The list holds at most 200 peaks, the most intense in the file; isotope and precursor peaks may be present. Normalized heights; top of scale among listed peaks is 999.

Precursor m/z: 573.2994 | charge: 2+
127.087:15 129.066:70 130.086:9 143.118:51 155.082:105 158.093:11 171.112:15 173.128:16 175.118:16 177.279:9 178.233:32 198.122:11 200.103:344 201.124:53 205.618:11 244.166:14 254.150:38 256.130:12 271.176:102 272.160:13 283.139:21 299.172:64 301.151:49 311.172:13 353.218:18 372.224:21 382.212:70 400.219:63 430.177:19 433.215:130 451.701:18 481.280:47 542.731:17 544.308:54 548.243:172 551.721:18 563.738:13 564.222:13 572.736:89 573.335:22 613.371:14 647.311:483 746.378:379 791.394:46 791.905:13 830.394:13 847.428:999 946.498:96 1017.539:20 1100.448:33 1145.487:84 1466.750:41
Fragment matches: [(175.118, "y1 +R"), (433.215, "y4 +NSG"), (548.243, "y5 +D"), (647.311, "y6 +V"), (746.378, "y7 +V"), (847.428, "y8 +T"), (946.498, "y9 +V"), (1017.539, "y10 +A"), (129.066, "b2 +GA"), (200.103, "b3 +A"), (299.172, "b4 +V"), (400.219, "b5 +T"), (158.093, "y1-NH3"), (830.394, "y8-NH3"), (382.212, "b5-H2O"), (481.280, "b6-H2O"), (271.176, "a4"), (372.224, "a5"), (143.118, "int. AV-CO"), (171.112, "int. AV"), (173.128, "int. VT-CO"), (201.124, "int. VT"), (254.150, "int. AVT-H2O"), (272.160, "int. AVT")]
Candidates, best first:
* GAAVTVVDNSGR - 0.99
Formula: C46H80N16O18
Mass error: +0.5 ppm
Matched intensity: 80%
Protein: Uncharacterized protein LOC113494126 isoform X1 (LOC113494126, A0A7E5VIJ3)
Residues: 898-909
Organism: Trichoplusia ni
Residues whose order the peaks leave open: G1-A2, N9-G11

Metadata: Species listed for the study: Spodoptera frugiperda and Trichoplusia ni. Sample details: strain: High Five; material: cells; extract: tryptic peptides, high pH reversed-phase prefractionated; method: MaxQuant Andromeda peak list, HCD FTMS. The peptides come from proteins digested with trypsin. Processing: isotope clusters collapsed and converted to charge 1; other peaks left as measured.